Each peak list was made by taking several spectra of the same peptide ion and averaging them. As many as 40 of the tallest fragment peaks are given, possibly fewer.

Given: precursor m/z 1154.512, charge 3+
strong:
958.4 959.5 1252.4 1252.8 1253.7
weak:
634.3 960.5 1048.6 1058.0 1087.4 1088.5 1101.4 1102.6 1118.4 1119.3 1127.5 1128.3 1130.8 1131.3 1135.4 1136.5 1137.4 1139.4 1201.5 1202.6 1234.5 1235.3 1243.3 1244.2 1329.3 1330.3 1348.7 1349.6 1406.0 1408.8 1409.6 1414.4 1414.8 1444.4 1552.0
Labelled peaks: 634.3: y5; 958.4: y9; 1087.4: y10; 1201.5: y11; 1348.7: y12; 1408.8: y28(2+); 1444.4: y29(2+); 1130.8: b23(2+); 1252.8: b25(2+); 1414.8: b29(2+); 1234.5: y24-H2O(2+); 1048.6: b22-H2O(2+); 1243.3: y24(2+) or b25-H2O(2+); 959.5: y9 M+1; 1088.5: y10 M+1; 1202.6: y11 M+1; 1349.6: y12 M+1
Peptide candidates:
1. VC(cam)TTLAGTGDANDASSSFAESAFNEPGGLC(cam)IGER	probable
Mods: carbamidomethylation on C2 and carbamidomethylation on C30
Formula: C142H221N41O56S2
Monoisotopic mass: 3460.5147 Da
Intensity explained: 54%

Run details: The biological material was derived from Rattus norvegicus. Fragmented using CID. Fragment m/z values are accurate only to about 0.5.